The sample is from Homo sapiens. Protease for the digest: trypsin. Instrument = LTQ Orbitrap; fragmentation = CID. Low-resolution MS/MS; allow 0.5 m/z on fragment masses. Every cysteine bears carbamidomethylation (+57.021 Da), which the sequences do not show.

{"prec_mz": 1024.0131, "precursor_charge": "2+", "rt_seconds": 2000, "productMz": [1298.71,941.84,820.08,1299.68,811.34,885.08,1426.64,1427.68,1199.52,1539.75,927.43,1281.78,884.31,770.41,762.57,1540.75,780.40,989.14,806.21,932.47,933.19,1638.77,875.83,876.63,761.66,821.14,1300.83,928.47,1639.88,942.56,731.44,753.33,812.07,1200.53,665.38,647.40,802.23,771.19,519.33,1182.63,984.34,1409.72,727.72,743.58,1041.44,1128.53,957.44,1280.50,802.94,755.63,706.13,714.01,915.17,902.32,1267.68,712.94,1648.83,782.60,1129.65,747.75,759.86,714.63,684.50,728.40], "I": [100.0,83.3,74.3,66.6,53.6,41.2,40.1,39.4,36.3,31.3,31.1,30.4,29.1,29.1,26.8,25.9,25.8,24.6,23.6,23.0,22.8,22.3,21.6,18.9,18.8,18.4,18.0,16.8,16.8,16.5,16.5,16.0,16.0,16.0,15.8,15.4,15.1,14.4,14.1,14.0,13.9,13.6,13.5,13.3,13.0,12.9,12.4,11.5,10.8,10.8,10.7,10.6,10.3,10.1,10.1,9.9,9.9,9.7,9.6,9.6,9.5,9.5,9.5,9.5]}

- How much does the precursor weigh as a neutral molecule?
  Mass (neutral) 2046.012 Da, computed as (m/z − 1.00728) × 2.

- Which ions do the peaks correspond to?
  1267.68 -> y11, 665.38 -> b6, 780.40 -> b7, 927.43 -> b8, 1041.44 -> b9, 1128.53 -> b10, 1199.52 -> b11, 1298.71 -> b12, 1426.64 -> b13, 714.01 -> b13(2+), 1539.75 -> b14, 770.41 -> b14(2+), 1638.77 -> b15, 820.08 -> b15(2+), 519.33 -> b5-18, 647.40 -> b6-18, 1409.72 -> b13-17, 928.47 -> b8 iso1, 1129.65 -> b10 iso1, 1200.53 -> b11 iso1, 1299.68 -> b12 iso1, 1427.68 -> b13 iso1, 1540.75 -> b14 iso1, 1639.88 -> b15 iso1

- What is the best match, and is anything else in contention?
    ALSKHQDFNSAVQLVENF - 99%

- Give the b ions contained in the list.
  b6, b7, b8, b9, b10, b11, b12, b13, b14 and b15.

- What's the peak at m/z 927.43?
  The peak at m/z 927.43 is assigned to b8, which represents the first 8 residues (ALSKHQDF), charge 1+.

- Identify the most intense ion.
  The ion b12 accounts for m/z 1298.71: the first 12 residues (ALSKHQDFNSAV), charge 1+.

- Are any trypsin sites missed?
  No cut occurred after K4, so the count is 1.